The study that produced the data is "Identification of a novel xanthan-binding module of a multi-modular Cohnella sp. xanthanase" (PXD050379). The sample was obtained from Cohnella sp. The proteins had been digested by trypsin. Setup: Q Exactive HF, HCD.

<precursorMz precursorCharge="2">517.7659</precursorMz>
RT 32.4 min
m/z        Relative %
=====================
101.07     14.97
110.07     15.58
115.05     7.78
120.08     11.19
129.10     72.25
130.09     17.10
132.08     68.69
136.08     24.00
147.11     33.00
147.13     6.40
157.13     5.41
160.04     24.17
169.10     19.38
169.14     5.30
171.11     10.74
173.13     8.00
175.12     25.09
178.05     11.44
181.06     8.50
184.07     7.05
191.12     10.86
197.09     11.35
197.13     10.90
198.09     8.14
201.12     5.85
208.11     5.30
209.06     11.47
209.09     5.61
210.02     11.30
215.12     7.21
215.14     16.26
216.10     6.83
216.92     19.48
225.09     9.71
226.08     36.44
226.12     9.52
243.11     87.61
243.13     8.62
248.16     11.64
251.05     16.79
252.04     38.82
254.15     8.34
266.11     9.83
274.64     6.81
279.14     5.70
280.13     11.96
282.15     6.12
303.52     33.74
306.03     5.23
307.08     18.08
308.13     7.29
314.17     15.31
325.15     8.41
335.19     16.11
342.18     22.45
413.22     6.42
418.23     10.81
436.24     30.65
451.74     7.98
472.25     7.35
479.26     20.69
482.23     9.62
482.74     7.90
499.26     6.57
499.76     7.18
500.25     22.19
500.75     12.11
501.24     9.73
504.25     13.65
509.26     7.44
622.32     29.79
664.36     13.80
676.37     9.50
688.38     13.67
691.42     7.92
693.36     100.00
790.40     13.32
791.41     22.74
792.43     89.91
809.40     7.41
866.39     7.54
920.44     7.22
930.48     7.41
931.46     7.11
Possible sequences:
1. NQVAWTSTK	near certain, 99%
Modified residues: none | Elemental formula: C45H71N13O15 | Precursor mass error: -1.9 ppm | Share of listed intensity explained: 42% | Bond coverage: 7 of 8 | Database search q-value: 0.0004 | From protein: Carbamoyl phosphate synthase small chain (carA, A0ABT6TI76) | Protein positions: 152-160 | Precursor neutral mass: 1033.517 Da | Residues whose order the peaks leave open: N1-Q2
Peak annotations: 101.07 = immonium Q, 129.10 = y1-H2O, 130.09 = y1-NH3, 147.11 = y1, 215.12 = a2, 226.08 = b2-NH3, 243.11 = b2, 248.16 = y2, 325.15 = b3-NH3, 335.19 = y3, 342.18 = b3, 413.22 = b4, 418.23 = y4-H2O, 436.24 = y4, 451.74 = y8-H2O++, 509.26 = p-NH3++, 622.32 = y5, 693.36 = y6, 792.43 = y7